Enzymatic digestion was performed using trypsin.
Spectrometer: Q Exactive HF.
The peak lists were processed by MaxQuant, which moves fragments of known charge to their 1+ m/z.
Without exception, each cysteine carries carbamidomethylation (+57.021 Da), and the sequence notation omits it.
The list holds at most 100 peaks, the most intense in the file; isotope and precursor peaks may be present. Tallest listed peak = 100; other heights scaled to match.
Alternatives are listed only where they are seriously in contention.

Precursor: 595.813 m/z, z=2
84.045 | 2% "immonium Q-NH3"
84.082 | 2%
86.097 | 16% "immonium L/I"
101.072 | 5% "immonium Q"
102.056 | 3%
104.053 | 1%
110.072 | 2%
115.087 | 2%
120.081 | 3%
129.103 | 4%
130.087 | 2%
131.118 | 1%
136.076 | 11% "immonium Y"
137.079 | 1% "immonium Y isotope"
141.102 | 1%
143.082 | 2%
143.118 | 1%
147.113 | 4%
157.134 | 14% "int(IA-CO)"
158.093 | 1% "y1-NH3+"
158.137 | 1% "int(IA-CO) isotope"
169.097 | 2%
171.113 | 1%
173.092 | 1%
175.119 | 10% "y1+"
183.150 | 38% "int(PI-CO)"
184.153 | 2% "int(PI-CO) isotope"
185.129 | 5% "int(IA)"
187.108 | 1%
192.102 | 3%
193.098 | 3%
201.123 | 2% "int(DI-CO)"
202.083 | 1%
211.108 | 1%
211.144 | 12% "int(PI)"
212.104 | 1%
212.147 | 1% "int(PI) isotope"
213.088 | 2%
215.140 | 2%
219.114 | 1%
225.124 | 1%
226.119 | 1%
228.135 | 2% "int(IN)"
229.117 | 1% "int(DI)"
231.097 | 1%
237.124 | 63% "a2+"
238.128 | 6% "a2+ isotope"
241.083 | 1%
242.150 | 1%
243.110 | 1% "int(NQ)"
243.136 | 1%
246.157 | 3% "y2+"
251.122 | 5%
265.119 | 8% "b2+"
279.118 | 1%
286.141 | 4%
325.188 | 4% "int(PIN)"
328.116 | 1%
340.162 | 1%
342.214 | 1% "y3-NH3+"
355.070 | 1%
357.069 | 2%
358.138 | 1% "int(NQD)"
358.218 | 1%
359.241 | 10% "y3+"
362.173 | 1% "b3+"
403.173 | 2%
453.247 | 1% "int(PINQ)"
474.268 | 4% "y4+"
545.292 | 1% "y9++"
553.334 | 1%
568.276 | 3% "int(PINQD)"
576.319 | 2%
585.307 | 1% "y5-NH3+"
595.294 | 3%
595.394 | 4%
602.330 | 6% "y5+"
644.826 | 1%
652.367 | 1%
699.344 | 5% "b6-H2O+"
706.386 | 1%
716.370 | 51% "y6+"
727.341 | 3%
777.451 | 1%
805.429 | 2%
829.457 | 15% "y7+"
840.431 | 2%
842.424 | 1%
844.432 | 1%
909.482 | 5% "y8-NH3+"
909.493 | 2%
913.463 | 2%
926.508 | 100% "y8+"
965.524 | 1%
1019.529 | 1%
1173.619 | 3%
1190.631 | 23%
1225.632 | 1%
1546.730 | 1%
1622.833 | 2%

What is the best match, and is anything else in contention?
{"TYPINQDIAR": 0.99}

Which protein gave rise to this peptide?
Probable acetate kinase (SMACR_04303, A0A8S8ZY34), residues 192 to 201.

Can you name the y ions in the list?
y1, y2, y3, y4, y5, y6, y7, y8 and y9.

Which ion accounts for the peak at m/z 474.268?
The ion at m/z 474.268 is y4+, corresponding to the last 4 residues (DIAR), charge 1+.

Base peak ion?
m/z 926.508, ion y8+, the last 8 residues (PINQDIAR), charge 1+.